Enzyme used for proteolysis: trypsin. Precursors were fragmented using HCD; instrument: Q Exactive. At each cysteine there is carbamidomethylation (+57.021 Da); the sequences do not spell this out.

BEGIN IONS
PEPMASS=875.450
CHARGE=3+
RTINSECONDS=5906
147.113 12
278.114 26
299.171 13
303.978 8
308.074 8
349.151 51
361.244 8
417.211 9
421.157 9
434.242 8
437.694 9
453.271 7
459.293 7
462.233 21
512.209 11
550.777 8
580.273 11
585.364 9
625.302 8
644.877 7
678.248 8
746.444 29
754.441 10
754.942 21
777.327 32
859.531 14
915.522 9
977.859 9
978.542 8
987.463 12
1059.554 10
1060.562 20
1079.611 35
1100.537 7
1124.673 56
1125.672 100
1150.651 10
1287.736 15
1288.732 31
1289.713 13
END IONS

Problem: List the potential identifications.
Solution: M[Oxidation]CLAADVPLIESGTAGYLGQVTTIK [99%]

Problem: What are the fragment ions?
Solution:
y1: 147.113
y3: 361.244
y7: 746.444
y8: 859.531
y10: 1079.611
y11: 1150.651
b2: 308.074
b3: 421.157
b7: 777.327
b9: 987.463
internal-LGQ: 299.171
internal-PLIE: 453.271
Probably mixed in: YNALYPLDGLAVVNVK [z=2] - b2 278.114, b3 349.151, y4 459.293, b4 462.233, b5 625.302, y11 1124.673, y12 1287.736